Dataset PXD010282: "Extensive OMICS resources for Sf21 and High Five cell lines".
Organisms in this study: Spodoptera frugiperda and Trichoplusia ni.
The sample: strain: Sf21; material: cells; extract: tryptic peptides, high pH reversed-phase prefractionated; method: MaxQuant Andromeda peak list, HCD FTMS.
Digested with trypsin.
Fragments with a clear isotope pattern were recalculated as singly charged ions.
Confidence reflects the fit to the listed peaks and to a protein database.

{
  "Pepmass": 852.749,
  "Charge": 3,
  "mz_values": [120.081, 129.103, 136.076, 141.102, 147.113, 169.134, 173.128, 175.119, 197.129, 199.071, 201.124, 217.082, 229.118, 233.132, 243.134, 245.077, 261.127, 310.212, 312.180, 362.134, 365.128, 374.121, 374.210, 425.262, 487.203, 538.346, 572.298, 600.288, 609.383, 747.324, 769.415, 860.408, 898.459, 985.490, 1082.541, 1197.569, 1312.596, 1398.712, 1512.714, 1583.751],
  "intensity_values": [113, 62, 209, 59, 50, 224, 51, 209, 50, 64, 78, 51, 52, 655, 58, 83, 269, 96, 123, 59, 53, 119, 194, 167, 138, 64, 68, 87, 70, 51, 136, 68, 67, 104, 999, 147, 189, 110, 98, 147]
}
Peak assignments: 175.119 = y1 +R, 312.180 = y2 +H, 425.262 = y3 +L, 538.346 = y4 +I, 609.383 = y5 +A, 769.415 = y6 +C[Carbamidomethyl], 898.459 = y7 +E, 985.490 = y8 +S, 1082.541 = y9 +P, 1197.569 = y10 +D, 1312.596 = y11 +D, 1512.714 = y13 +SL, 1583.751 = y14 +A, 261.127 = b2 +M[Oxidation]I, 374.210 = b3 +I, 747.324 = b6 +N[Deamidated]EE, 860.408 = b7 +L, 197.129 = b2-CH4SO, 310.212 = b3-CH4SO, 233.132 = a2, 173.128 = SL-CO internal, 199.071 = SE-H2O internal, 201.124 = SL internal, 217.082 = SE internal, 229.118 = IN[Deamidated] internal, 243.134 = EL internal, 245.077 = N[Deamidated]E internal, 374.121 = N[Deamidated]EE internal, 487.203 = IN[Deamidated]EE internal
Possible identities:
1. M[Oxidation]IIN[Deamidated]EELLASLDDPSEC[Carbamidomethyl]AILHR: highly likely
Theoretical neutral mass: 2555.2247 Da; Explained intensity: 81%; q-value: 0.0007; Observed mass: 2555.225 Da; Order not fixed by the main ion series: M1-I2, N4-E6, S10-L11